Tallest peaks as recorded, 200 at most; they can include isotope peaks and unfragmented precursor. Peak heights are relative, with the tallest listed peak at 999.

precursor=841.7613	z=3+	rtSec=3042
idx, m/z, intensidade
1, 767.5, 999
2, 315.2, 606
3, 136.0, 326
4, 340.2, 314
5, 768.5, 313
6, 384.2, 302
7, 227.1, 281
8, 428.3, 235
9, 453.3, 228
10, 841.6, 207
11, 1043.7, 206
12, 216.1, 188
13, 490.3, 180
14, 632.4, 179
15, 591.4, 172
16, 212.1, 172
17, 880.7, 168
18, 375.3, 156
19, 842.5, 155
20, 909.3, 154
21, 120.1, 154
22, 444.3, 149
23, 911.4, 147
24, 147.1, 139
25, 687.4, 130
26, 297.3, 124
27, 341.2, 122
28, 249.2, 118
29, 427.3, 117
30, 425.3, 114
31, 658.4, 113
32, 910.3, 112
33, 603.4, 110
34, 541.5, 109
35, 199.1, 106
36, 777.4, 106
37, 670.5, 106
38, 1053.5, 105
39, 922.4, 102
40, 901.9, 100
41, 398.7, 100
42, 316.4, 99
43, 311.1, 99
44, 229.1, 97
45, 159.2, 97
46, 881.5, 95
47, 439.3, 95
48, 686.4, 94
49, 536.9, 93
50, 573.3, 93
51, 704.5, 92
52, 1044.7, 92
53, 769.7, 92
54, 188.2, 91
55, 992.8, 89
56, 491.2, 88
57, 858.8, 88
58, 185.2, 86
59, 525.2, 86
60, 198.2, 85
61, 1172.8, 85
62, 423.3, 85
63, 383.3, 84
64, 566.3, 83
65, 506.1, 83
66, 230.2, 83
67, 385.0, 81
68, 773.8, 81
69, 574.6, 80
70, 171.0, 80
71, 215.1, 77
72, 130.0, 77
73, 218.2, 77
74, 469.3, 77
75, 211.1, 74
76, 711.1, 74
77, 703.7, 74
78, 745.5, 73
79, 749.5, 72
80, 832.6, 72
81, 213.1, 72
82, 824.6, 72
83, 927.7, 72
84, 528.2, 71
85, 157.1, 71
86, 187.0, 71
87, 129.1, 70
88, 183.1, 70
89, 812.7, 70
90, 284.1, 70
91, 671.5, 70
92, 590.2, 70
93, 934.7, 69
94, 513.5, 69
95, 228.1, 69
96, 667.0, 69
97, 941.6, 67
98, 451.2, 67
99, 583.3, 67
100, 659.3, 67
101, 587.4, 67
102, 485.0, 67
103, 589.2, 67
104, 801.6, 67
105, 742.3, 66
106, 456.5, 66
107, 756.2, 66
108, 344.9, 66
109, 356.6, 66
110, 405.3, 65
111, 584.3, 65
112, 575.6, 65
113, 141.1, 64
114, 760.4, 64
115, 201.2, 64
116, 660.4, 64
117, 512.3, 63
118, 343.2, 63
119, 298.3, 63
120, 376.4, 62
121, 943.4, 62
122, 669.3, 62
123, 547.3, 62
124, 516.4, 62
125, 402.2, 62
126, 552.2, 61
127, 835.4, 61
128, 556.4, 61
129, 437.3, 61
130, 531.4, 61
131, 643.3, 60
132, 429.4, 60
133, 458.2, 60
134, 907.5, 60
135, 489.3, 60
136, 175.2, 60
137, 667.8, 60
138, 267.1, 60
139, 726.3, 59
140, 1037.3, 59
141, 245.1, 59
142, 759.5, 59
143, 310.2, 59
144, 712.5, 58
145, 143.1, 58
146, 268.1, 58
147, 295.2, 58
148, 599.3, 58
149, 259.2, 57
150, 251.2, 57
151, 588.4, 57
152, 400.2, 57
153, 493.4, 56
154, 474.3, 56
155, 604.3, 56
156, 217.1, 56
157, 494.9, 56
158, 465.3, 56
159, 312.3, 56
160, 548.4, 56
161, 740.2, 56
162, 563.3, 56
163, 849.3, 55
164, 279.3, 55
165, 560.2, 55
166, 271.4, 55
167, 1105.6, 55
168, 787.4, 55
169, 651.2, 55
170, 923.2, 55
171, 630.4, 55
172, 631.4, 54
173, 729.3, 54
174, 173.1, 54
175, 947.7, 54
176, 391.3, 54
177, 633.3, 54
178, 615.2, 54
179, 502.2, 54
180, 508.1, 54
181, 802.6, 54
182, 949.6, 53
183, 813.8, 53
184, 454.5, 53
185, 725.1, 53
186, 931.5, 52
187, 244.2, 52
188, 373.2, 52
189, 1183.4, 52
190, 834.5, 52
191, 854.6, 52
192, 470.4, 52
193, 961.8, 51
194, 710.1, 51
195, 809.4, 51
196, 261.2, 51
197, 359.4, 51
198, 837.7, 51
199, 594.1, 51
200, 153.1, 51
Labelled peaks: 147.1 = y1 +K, 218.2 = y2 +A, 428.3 = y4 +LP, 541.5 = y5 +I, 670.5 = y6 +E, 767.5 = y7 +P, 384.2 = y7(2+), 880.7 = y8 +I, 1043.7 = y9 +Y, 1172.8 = y10 +E, 216.1 = b2 +NT, 444.3 = b4 +VE, 591.4 = b5 +F, 704.5 = b6 +L, 199.1 = b2-NH3, 427.3 = b4-NH3, 573.3 = b5-H2O, 686.4 = b6-H2O, 687.4 = b6-NH3, 188.2 = a2, 315.2 = y3 or b3, 120.1 = imm(F), 136.0 = imm(Y), 429.4 = y4 isotope, 768.5 = y7 isotope, 881.5 = y8 isotope, 1044.7 = y9 isotope
Candidate peptides:
  NTVEFLPNYDGTEYIPEILPAK - firm, 99%
Elemental formula: C117H175N25O37
Calculated monoisotopic mass: 2522.2581 Da
Precursor mass error: +1.6 ppm
Share of listed intensity explained: 29%
Bonds covered: 13 of 21
Neutral mass: 2522.262 Da

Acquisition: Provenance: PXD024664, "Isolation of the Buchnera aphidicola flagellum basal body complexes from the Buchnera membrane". Organism of origin: Buchnera aphidicola str. APS (Acyrthosiphon pisum). Recorded for this sample: strain: APS (symbiont of Acyrthosiphon pisum); material: Buchnera cells isolated from pea aphids; host: Acyrthosiphon pisum line LSR1, 4th instar. Cleaved with trypsin. The mass spectrometer was Orbitrap Fusion. Low-resolution MS/MS; allow 0.5 m/z on fragment masses.